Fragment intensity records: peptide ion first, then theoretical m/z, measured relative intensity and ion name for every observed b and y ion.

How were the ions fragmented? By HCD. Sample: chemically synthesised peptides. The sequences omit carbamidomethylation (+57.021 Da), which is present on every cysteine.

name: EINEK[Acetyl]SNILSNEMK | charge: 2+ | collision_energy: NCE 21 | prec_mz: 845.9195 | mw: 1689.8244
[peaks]
147.113 ... 13 [y1]
243.134 ... 8 [b2]
278.153 ... 13 [y2]
357.177 ... 9 [b3]
407.196 ... 11 [y3]
486.219 ... 11 [b4]
521.239 ... 17 [y4]
603.313 ... 3 [y10++]
608.271 ... 74 [y5]
656.325 ... 22 [b5]
667.835 ... 6 [y11++]
707.346 ... 10 [b12++]
721.355 ... 77 [y6]
724.856 ... 86 [y12++]
743.357 ... 7 [b6]
781.398 ... 4 [y13++]
834.439 ... 18 [y7]
857.400 ... 2 [b7]
948.482 ... 34 [y8]
970.484 ... 23 [b8]
1035.514 ... 100 [y9]
1083.568 ... 16 [b9]
1170.600 ... 3 [b10]
1205.620 ... 46 [y10]
1284.643 ... 2 [b11]
1334.662 ... 20 [y11]
1448.705 ... 18 [y12]
1544.726 ... 3 [b13]
END

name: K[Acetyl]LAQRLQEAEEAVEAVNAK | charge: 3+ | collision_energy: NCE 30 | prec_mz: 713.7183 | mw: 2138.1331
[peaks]
147.113 ... 13 [y1]
218.150 ... 10 [y2]
242.150 ... 4 [b4++]
284.197 ... 46 [b2]
320.200 ... 4 [b5++]
332.193 ... 40 [y3]
355.234 ... 20 [b3]
365.708 ... 4 [y7++]
431.261 ... 31 [y4]
440.772 ... 26 [b7++]
502.298 ... 44 [y5]
505.293 ... 81 [b8++]
540.812 ... 50 [b9++]
605.333 ... 54 [b10++]
631.341 ... 88 [y6]
639.394 ... 14 [b5]
669.854 ... 55 [b11++]
705.373 ... 20 [b12++]
730.409 ... 73 [y7]
752.478 ... 23 [b6]
801.446 ... 62 [y8]
819.428 ... 4 [b14++]
828.931 ... 3 [y15++]
880.536 ... 37 [b7]
892.961 ... 11 [y16++]
928.479 ... 100 [y17++]
930.489 ... 50 [y9]
985.021 ... 32 [y18++]
1009.579 ... 27 [b8]
1059.532 ... 29 [y10]
1080.616 ... 29 [b9]
1130.569 ... 18 [y11]
1209.659 ... 19 [b10]
1259.611 ... 10 [y12]
1338.701 ... 3 [b11]
1409.738 ... 5 [b12]
END

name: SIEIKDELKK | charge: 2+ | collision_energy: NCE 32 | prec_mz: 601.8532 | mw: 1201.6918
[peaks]
147.113 ... 66 [y1]
201.123 ... 100 [b2]
275.208 ... 23 [y2]
330.166 ... 75 [b3]
380.732 ... 6 [y6++]
388.292 ... 17 [y3]
437.274 ... 13 [y7++]
443.250 ... 8 [b4]
501.795 ... 38 [y8++]
517.334 ... 19 [y4]
558.337 ... 19 [y9++]
632.361 ... 30 [y5]
686.372 ... 13 [b6]
760.456 ... 51 [y6]
815.415 ... 25 [b7]
873.540 ... 60 [y7]
928.499 ... 19 [b8]
1002.583 ... 85 [y8]
1056.594 ... 15 [b9]
END

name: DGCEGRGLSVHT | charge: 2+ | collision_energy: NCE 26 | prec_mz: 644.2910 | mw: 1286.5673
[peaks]
257.124 ... 41 [y2]
333.086 ... 3 [b3]
356.193 ... 4 [y3]
413.730 ... 3 [y8++]
443.225 ... 6 [y4]
462.129 ... 2 [b4]
466.698 ... 2 [b9++]
558.267 ... 3 [y10++]
584.762 ... 100 [b11++]
586.777 ... 51 [y11++]
675.252 ... 2 [b6]
826.453 ... 4 [y8]
845.357 ... 6 [b8]
932.389 ... 7 [b9]
955.496 ... 2 [y9]
1031.458 ... 56 [b10]
END

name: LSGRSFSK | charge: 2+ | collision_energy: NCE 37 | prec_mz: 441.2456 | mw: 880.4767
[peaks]
147.113 ... 30 [y1]
201.123 ... 14 [b2]
234.145 ... 15 [y2]
258.145 ... 2 [b3]
381.213 ... 2 [y3]
384.704 ... 11 [y7++]
414.246 ... 9 [b4]
468.245 ... 4 [y4]
501.278 ... 9 [b5]
624.346 ... 2 [y5]
648.346 ... 7 [b6]
681.368 ... 25 [y6]
735.378 ... 8 [b7]
768.400 ... 100 [y7]
END

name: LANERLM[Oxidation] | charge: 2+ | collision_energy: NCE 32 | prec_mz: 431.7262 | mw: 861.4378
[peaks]
166.053 ... 8 [y1]
185.128 ... 27 [b2]
279.137 ... 5 [y2]
299.171 ... 2 [b3]
339.666 ... 2 [y5++]
435.238 ... 12 [y3]
564.281 ... 19 [y4]
584.315 ... 9 [b5]
678.324 ... 100 [y5]
749.361 ... 83 [y6]
END

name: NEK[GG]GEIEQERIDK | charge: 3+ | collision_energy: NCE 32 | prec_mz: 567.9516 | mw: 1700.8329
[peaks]
147.113 ... 14 [y1]
244.093 ... 10 [b2]
262.140 ... 6 [y2]
375.224 ... 2 [y3]
394.717 ... 6 [y6++]
459.238 ... 9 [y7++]
486.231 ... 14 [b3]
515.780 ... 18 [y8++]
531.325 ... 7 [y4]
580.301 ... 7 [y9++]
608.812 ... 100 [y10++]
660.367 ... 13 [y5]
672.295 ... 4 [b5]
729.881 ... 52 [y11++]
785.379 ... 10 [b6]
788.426 ... 23 [y6]
794.402 ... 17 [y12++]
917.469 ... 23 [y7]
1030.553 ... 8 [y8]
1216.617 ... 5 [y10]
END

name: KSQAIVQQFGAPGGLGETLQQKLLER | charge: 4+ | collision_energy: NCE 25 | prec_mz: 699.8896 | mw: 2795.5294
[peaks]
314.195 ... 2 [b6++]
378.224 ... 5 [b7++]
415.230 ... 2 [b4]
442.253 ... 7 [b8++]
515.788 ... 5 [b9++]
528.314 ... 12 [b5]
544.298 ... 8 [b10++]
546.977 ... 63 [y15+++]
570.656 ... 4 [y16+++]
579.817 ... 6 [b11++]
627.382 ... 11 [b6]
638.686 ... 2 [y18+++]
657.872 ... 4 [y11++]
714.414 ... 1 [y12++]
742.925 ... 4 [y13++]
755.441 ... 6 [b7]
771.436 ... 7 [y14++]
819.962 ... 100 [y15++]
855.481 ... 6 [y16++]
883.500 ... 11 [b8]
883.992 ... 44 [y17++]
957.526 ... 17 [y18++]
1021.555 ... 5 [y19++]
1030.568 ... 1 [b9]
1087.589 ... 2 [b10]
1158.627 ... 9 [b11]
END

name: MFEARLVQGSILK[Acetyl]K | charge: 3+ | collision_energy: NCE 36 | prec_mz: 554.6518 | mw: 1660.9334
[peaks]
147.113 ... 29 [y1]
279.116 ... 18 [b2]
317.218 ... 100 [y2]
318.152 ... 3 [b5++]
374.694 ... 1 [b6++]
408.159 ... 3 [b3]
430.302 ... 42 [y3]
543.386 ... 7 [y4]
592.380 ... 4 [y10++]
627.898 ... 34 [y11++]
630.419 ... 7 [y5]
635.297 ... 16 [b5]
687.440 ... 24 [y6]
692.420 ... 72 [y12++]
748.381 ... 13 [b6]
765.954 ... 54 [y13++]
815.499 ... 7 [y7]
847.449 ... 11 [b7]
914.567 ... 3 [y8]
975.508 ... 2 [b8]
1027.651 ... 3 [y9]
1032.530 ... 2 [b9]
1119.562 ... 2 [b10]
1254.789 ... 1 [y11]
END

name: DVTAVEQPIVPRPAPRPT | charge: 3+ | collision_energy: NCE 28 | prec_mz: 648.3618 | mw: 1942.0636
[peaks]
215.103 ... 19 [b2]
316.150 ... 14 [b3]
387.187 ... 16 [b4]
446.262 ... 8 [y8++]
486.256 ... 7 [b5]
495.796 ... 5 [y9++]
552.338 ... 1 [y10++]
600.864 ... 49 [y11++]
615.298 ... 2 [b6]
664.893 ... 34 [y12++]
729.415 ... 100 [y13++]
778.949 ... 73 [y14++]
814.468 ... 42 [y15++]
864.991 ... 44 [y16++]
END

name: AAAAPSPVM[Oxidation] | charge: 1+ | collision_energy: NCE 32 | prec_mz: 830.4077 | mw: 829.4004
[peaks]
143.081 ... 3 [b2]
166.053 ... 27 [y1]
214.119 ... 19 [b3]
265.122 ... 6 [y2]
285.156 ... 11 [b4]
362.174 ... 100 [y3]
382.208 ... 2 [b5]
449.206 ... 10 [y4]
469.241 ... 4 [b6]
546.259 ... 63 [y5]
617.296 ... 10 [y6]
665.362 ... 3 [b8]
END

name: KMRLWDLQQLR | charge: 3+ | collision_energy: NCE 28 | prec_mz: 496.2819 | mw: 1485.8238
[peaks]
175.119 ... 18 [y1]
272.664 ... 5 [y4++]
288.203 ... 14 [y2]
329.206 ... 8 [y5++]
358.207 ... 8 [b5++]
415.721 ... 42 [b6++]
416.262 ... 41 [y3]
472.263 ... 27 [b7++]
479.759 ... 2 [y7++]
529.328 ... 1 [b4]
536.301 ... 12 [y8++]
544.320 ... 60 [y4]
600.321 ... 6 [b9++]
614.352 ... 16 [y9++]
656.863 ... 2 [b10++]
657.404 ... 30 [y5]
679.872 ... 100 [y10++]
715.407 ... 3 [b5]
772.431 ... 12 [y6]
830.434 ... 9 [b6]
943.518 ... 4 [b7]
958.510 ... 1 [y7]
1071.595 ... 2 [y8]
END